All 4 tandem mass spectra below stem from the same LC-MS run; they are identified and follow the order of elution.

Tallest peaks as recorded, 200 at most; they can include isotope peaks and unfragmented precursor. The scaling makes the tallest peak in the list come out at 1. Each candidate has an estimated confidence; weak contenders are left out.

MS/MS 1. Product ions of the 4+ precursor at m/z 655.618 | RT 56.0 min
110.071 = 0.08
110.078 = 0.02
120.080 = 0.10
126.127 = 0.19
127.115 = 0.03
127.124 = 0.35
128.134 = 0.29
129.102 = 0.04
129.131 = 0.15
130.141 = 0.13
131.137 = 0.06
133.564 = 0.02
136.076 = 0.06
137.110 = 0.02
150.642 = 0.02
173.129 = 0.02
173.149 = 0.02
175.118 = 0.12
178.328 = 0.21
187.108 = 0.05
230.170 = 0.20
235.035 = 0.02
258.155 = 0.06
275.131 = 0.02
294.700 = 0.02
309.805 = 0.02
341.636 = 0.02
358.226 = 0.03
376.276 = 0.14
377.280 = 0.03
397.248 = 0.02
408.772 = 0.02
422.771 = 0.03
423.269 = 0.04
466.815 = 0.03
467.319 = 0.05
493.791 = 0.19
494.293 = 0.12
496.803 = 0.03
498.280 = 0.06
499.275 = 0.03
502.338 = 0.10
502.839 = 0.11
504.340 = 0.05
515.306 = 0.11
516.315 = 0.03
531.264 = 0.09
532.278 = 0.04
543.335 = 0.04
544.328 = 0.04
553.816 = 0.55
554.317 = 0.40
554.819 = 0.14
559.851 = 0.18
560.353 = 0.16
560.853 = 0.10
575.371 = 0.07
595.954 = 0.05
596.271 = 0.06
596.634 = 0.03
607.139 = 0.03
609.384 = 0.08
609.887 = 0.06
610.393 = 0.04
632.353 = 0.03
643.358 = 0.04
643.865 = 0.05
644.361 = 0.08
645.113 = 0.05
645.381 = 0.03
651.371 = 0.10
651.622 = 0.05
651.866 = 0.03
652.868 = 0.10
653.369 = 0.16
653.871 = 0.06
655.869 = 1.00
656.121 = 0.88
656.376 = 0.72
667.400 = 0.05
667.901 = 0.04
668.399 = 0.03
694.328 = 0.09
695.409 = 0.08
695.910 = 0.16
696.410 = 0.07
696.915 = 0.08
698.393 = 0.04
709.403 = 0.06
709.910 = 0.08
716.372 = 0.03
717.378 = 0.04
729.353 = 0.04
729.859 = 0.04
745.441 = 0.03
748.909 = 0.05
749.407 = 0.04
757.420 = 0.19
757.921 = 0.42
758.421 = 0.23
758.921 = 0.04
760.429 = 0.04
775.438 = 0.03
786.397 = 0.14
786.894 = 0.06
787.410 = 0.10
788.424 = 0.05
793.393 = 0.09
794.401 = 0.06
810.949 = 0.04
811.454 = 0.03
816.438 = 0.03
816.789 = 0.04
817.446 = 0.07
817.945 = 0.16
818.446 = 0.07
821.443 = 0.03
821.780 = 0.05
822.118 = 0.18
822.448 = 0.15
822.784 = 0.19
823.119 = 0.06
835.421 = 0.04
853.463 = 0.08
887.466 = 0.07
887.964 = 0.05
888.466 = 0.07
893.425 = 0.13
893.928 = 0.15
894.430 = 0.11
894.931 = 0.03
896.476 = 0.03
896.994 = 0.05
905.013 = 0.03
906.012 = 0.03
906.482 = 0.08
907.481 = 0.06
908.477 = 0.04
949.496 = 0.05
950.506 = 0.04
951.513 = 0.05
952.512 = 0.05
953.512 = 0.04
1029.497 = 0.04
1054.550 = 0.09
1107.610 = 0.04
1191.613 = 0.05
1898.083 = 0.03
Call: (+229.16)-QK(+229.16)EFDPTITDASLSLPSRR (confidence 0.99)
Mods: a TMT 6/10/11-plex tag on the N-terminus and a TMT 6/10/11-plex tag on K2; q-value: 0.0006
Interpreted peaks: imm. F at 120.080, reporter ion at 126.127, reporter ion at 127.124, reporter ion at 128.134, reporter ion at 129.131, reporter ion at 130.141, reporter ion at 131.137, y1 at 175.118, whole tag at 230.170, y4 2+ at 258.155, b1 at 358.226, b3 2+ at 422.771, y9 2+ at 493.791, y9 2+ 13C at 494.293, y4-NH3 at 498.280, y4 at 515.306, y4 13C at 516.315, b5 2+ at 553.816, b5 2+ 13C at 554.317, b5 2+ 13C2 at 554.819, b7-H2O 2+ at 643.865, b7-NH3 2+ at 644.361, prec-NH3 4+ at 651.371, prec-NH3 4+ 13C at 651.622, b7 2+ at 652.868, y6-NH3 at 698.393, b8 2+ at 709.403, b8 2+ 13C at 709.910, y14-NH3 2+ at 748.909, K(+229.16)EFD internal at 749.407, y14 2+ at 757.420, b10 2+ at 817.446, b12-H2O 2+ at 887.466, b12-H2O 2+ 13C at 887.964, y16 2+ at 888.466, b12 2+ at 896.476

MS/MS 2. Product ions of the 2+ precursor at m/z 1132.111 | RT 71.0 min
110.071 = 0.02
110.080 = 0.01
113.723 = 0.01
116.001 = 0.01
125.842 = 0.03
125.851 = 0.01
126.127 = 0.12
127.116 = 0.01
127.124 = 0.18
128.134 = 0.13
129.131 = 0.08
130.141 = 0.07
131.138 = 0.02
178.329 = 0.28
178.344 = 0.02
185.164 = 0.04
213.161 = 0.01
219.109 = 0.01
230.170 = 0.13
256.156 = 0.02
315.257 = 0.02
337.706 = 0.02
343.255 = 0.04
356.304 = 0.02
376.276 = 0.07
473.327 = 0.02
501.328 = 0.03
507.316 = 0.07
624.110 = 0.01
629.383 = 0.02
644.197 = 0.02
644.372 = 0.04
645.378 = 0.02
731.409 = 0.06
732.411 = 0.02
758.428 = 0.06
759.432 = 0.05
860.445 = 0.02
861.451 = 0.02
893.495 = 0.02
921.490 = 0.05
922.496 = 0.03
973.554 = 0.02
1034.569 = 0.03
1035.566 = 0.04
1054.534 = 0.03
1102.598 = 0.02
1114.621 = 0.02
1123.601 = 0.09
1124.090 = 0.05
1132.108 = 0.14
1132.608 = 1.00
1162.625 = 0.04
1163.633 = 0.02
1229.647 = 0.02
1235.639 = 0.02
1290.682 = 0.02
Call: (+229.16)-LGTQEYLQQLESHMK(+229.16) (confidence 0.99)
Mods: a TMT 6/10/11-plex tag on the N-terminus and a TMT 6/10/11-plex tag on K15; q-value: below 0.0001
Interpreted peaks: imm. H at 110.071, reporter ion at 126.127, reporter ion at 127.124, reporter ion at 128.134, reporter ion at 129.131, reporter ion at 130.141, reporter ion at 131.138, whole tag at 230.170, a1 at 315.257, b1 at 343.255, y1 at 376.276, a3 at 473.327, b3 at 501.328, y2 at 507.316, b4 at 629.383, y3 at 644.372, y3 13C at 645.378, y4 at 731.409, y4 13C at 732.411, b5 at 758.428, b5 13C at 759.432, y5 at 860.445, y5 13C at 861.451, a6 at 893.495, b6 at 921.490, b6 13C at 922.496, b7 at 1034.569, b7 13C at 1035.566, prec-NH3 2+ at 1123.601, prec 2+ at 1132.108, b8 at 1162.625, b8 13C at 1163.633, y8 at 1229.647, b9 at 1290.682

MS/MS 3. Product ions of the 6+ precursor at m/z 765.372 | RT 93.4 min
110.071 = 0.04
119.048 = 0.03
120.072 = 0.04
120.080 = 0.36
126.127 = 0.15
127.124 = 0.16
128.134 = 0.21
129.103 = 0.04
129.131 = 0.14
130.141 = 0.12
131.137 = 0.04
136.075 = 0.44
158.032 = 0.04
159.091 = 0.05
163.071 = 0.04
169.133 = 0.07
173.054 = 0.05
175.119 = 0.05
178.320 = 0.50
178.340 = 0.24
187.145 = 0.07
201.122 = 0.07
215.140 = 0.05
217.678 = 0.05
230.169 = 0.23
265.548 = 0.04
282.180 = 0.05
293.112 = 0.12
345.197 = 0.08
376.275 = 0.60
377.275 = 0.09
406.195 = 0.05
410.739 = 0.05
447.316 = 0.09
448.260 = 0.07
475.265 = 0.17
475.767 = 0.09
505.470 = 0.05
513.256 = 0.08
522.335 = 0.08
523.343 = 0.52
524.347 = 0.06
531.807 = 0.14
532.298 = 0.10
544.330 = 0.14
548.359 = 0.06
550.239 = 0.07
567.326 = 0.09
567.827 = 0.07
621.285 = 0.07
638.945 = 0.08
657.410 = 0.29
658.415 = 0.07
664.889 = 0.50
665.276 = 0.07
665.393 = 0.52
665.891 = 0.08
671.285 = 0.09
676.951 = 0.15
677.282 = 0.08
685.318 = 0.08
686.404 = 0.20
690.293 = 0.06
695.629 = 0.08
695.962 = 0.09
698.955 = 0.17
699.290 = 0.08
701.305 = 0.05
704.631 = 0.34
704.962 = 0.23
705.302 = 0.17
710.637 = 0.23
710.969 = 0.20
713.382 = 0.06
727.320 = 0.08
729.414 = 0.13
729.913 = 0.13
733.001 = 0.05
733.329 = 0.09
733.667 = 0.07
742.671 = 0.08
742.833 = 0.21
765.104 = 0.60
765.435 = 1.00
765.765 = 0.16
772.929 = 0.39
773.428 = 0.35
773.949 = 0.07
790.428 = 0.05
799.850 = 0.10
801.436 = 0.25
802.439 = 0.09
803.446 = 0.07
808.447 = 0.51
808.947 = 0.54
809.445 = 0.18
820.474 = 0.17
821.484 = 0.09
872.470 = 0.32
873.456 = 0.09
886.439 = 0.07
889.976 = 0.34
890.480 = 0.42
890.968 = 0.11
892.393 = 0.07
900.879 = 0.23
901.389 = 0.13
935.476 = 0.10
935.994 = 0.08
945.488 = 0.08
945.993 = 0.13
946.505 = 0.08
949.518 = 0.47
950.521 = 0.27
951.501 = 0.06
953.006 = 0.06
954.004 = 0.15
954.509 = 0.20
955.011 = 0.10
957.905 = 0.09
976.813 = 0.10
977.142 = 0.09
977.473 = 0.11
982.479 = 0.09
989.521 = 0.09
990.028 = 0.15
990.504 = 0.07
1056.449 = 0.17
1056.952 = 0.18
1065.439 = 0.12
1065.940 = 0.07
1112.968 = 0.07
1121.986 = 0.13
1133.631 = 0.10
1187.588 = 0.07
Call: (+229.16)-DQGSRHDSEQDNSDNNTIFVQGLGENVTIESVADYFK(+229.16) (confidence 0.90)
Mods: a TMT 6/10/11-plex tag on the N-terminus and a TMT 6/10/11-plex tag on K37; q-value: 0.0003
Interpreted peaks: imm. H at 110.071, imm. F at 120.080, reporter ion at 126.127, reporter ion at 127.124, reporter ion at 128.134, reporter ion at 129.131, reporter ion at 130.141, reporter ion at 131.137, imm. Y at 136.075, whole tag at 230.169, b1 at 345.197, y1 at 376.275, y1 13C at 377.275, b7 2+ at 513.256, y2 at 523.343, y2 13C at 524.347, b9 2+ at 621.285, b15 3+ at 638.945, b16 3+ at 676.951, b16 3+ 13C at 677.282, b10 2+ at 685.318, y3 at 686.404, b17 3+ at 710.637, b17 3+ 13C at 710.969, b11 2+ at 742.833, b12 2+ at 799.850, y4 at 801.436, y4 13C at 802.439, y4 13C2 at 803.446, y5 at 872.470, b14 2+ at 900.879, y6-NH3 at 954.509, b15 2+ at 957.905, b17-H2O 2+ at 1056.449, b17-H2O 2+ 13C at 1056.952, b17 2+ at 1065.439, b17 2+ 13C at 1065.940, b18-H2O 2+ at 1112.968, b18 2+ at 1121.986

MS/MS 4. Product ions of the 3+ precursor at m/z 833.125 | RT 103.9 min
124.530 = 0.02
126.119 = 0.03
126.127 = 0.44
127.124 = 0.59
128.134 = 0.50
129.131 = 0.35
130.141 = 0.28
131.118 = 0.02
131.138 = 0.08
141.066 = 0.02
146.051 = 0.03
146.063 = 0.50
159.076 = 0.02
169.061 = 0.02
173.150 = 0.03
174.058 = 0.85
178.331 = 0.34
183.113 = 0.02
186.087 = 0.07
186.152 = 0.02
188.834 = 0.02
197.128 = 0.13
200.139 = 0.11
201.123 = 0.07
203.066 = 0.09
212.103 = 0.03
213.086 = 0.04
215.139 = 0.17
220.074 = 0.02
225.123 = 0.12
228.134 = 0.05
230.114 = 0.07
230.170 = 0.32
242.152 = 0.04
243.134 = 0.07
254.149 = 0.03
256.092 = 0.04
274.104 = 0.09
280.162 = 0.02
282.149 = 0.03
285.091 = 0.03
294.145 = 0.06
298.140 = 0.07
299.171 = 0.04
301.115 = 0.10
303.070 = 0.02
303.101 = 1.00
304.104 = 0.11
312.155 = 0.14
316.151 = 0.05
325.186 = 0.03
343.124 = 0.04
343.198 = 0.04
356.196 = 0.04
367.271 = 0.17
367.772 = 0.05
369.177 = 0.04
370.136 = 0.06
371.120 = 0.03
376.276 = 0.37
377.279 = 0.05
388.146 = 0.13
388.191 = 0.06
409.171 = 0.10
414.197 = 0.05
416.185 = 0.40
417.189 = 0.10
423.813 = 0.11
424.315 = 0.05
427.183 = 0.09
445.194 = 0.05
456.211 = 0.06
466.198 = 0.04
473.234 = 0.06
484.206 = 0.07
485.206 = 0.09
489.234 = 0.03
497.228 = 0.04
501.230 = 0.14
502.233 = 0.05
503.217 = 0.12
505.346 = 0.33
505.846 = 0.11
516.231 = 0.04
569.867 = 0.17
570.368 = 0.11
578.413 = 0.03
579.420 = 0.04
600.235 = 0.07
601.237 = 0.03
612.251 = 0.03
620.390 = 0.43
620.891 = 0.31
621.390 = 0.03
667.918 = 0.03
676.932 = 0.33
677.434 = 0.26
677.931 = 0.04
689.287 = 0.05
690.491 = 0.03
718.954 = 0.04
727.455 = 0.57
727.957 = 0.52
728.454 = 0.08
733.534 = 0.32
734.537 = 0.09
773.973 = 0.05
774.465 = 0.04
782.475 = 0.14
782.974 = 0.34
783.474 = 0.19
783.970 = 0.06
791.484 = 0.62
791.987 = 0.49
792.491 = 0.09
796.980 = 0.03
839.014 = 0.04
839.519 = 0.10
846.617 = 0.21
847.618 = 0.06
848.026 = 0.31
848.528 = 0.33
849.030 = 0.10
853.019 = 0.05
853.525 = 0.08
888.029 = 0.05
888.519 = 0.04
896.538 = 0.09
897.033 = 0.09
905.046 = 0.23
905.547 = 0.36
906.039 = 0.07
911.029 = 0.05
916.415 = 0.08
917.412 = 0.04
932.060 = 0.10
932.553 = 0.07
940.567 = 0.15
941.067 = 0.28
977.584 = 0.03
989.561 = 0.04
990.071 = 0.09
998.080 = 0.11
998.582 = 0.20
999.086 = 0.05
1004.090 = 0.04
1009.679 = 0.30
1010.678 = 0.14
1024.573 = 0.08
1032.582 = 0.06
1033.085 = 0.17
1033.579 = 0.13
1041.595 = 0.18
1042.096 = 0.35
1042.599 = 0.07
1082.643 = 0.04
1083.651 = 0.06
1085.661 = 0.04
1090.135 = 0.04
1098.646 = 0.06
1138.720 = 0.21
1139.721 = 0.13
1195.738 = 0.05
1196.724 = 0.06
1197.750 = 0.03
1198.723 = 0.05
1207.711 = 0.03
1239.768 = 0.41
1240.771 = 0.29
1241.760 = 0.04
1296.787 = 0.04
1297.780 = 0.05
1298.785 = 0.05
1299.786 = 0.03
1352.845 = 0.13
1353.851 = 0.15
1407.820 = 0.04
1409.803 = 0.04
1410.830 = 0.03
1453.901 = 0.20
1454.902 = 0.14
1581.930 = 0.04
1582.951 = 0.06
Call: (+42.01)-MELSDANLQTLTEYLK(+229.16)K(+229.16) (confidence 0.99)
Mods: acetylation on the N-terminus, a TMT 6/10/11-plex tag on K16 and a TMT 6/10/11-plex tag on K17; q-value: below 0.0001
Interpreted peaks: reporter ion at 126.119, reporter ion at 126.127, reporter ion at 127.124, reporter ion at 128.134, reporter ion at 129.131, reporter ion at 130.141, reporter ion at 131.138, a1 at 146.063, b1 at 174.058, LS-H2O internal at 183.113, AN internal at 186.087, TL-H2O internal at 197.128, NL-CO internal at 200.139, LS internal at 201.123, SD internal at 203.066, QT-H2O internal at 212.103, TL internal at 215.139, EL-H2O internal at 225.123, NL internal at 228.134, QT internal at 230.114, whole tag at 230.170, LQ internal at 242.152, EL internal at 243.134, SDA-H2O internal at 256.092, SDA internal at 274.104, b2-H2O at 285.091, LSD-H2O internal at 298.140, ANL internal at 299.171, DAN internal at 301.115, b2 at 303.101, b2 13C at 304.104, LSD internal at 316.151, LQT-H2O internal at 325.186, LQT internal at 343.198, NLQ internal at 356.196, y2 2+ at 367.271, y2 2+ 13C at 367.772, y1 at 376.276, y1 13C at 377.279, SDAN internal at 388.146, a3 at 388.191, DANL internal at 414.197, b3 at 416.185, b3 13C at 417.189, y3 2+ at 423.813, y3 2+ 13C at 424.315, ELSD internal at 445.194, b4-H2O at 485.206, b4 at 503.217, y4 2+ at 505.346, y4 2+ 13C at 505.846, y5 2+ at 569.867, y5 2+ 13C at 570.368, b5-H2O at 600.235, b5-H2O 13C at 601.237, y6 2+ at 620.390, y6 2+ 13C at 620.891, y6 2+ 13C2 at 621.390, y7 2+ at 676.932, y7 2+ 13C at 677.434, y7 2+ 13C2 at 677.931, b6 at 689.287, y8 2+ at 727.455, y8 2+ 13C at 727.957, y8 2+ 13C2 at 728.454, y2 at 733.534, y2 13C at 734.537, y9-H2O 2+ at 782.475, y9-NH3 2+ at 782.974, y9-NH3 2+ 13C at 783.474, y9-NH3 2+ 13C2 at 783.970, y9 2+ at 791.484, y9 2+ 13C at 791.987, y9 2+ 13C2 at 792.491, y10-H2O 2+ at 839.014, y10-NH3 2+ at 839.519, y3 at 846.617, y3 13C at 847.618, y10 2+ at 848.026, y10 2+ 13C at 848.528, y10 2+ 13C2 at 849.030, y11-NH3 2+ at 896.538, y11-NH3 2+ 13C at 897.033, y11 2+ at 905.046, y11 2+ 13C at 905.547, b8 at 916.415, b8 13C at 917.412, y12-NH3 2+ at 932.060, y12-NH3 2+ 13C at 932.553, y12 2+ at 940.567, y12 2+ 13C at 941.067, y13-NH3 2+ at 989.561, y13-NH3 2+ 13C at 990.071, y13 2+ at 998.080, y13 2+ 13C at 998.582, y13 2+ 13C2 at 999.086, y4 at 1009.679, y4 13C at 1010.678, y14-H2O 2+ at 1032.582, y14-NH3 2+ at 1033.085, y14-NH3 2+ 13C at 1033.579, y14 2+ at 1041.595, y14 2+ 13C at 1042.096, y14 2+ 13C2 at 1042.599, y5 at 1138.720, y5 13C at 1139.721, y6 at 1239.768, y6 13C at 1240.771, y7 at 1352.845, y7 13C at 1353.851, y8 at 1453.901, y8 13C at 1454.902

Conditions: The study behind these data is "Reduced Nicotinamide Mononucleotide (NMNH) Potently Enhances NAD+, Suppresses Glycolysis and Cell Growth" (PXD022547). Sample origin: Homo sapiens. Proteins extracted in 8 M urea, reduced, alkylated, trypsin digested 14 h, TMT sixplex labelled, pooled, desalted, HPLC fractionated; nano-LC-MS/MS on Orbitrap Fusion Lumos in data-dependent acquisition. Proteins were digested with trypsin. Precursors were fragmented using HCD; instrument: Orbitrap Fusion Lumos.